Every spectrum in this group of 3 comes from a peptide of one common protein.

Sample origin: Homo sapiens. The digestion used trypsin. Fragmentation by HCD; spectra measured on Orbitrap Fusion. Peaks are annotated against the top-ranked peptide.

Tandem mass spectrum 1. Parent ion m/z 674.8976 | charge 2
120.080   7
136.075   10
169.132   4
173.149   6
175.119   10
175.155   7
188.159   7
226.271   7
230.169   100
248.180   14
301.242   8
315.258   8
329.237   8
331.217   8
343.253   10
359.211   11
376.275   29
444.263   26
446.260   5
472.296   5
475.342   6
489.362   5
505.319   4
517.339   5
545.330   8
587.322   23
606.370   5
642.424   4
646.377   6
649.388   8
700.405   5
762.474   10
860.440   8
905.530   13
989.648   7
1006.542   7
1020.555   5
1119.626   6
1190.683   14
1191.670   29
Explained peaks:
- 230.169: intact tag
- 315.258: a1
- 343.253: b1
- 376.275: y1
- 472.296: b2
- 489.362: y2
- 587.322: b3
- 649.388: y3
- 700.405: b4
- 762.474: y4
- 860.440: b5
- 1006.542: y6
Suggested sequence: (+229.16)-LEDIC(+57.02)LK(+229.16) (0.99)

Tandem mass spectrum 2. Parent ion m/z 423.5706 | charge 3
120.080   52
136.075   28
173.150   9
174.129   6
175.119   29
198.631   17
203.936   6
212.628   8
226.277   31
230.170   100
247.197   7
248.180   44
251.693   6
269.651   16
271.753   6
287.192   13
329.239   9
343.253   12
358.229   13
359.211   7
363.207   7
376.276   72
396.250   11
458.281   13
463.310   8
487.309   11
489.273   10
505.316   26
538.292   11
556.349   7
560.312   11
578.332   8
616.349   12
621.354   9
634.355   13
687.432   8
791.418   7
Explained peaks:
- 212.628: b2 2+
- 230.170: intact tag
- 269.651: b3 2+
- 287.192: b1
- 376.276: y1
- 396.250: a2
- 487.309: y2-H2O
- 505.316: y2
- 538.292: b3
- 616.349: y3-H2O
- 634.355: y3
Suggested sequence: (+229.16)-GHNPEEK(+229.16) (0.98)

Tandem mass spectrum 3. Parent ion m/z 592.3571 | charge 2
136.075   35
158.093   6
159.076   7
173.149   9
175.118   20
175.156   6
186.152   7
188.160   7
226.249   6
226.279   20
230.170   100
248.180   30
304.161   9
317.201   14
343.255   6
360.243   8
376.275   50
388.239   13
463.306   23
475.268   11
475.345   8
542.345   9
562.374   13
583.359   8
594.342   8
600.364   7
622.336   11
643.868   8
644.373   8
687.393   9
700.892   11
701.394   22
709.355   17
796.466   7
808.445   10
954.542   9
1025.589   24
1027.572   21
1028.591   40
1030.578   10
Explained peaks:
- 230.170: intact tag
- 317.201: b1
- 360.243: a2
- 376.275: y1
- 388.239: b2
- 475.268: b3
- 475.345: y2
- 562.374: y3
- 583.359: parent-H2O 2+
- 594.342: a4
- 622.336: b4
- 796.466: y5
- 808.445: b6
Suggested sequence: (+229.16)-SASFSVK(+229.16) (0.99)

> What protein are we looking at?
Calmodulin-regulated spectrin-associated protein 2 (CAMSAP2, Q08AD1).

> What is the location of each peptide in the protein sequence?
LEDICLK (272-278), SASFSVK (978-984), GHNPEEK (1065-1071).

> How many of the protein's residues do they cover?
21 of 1489 residues covered (1%).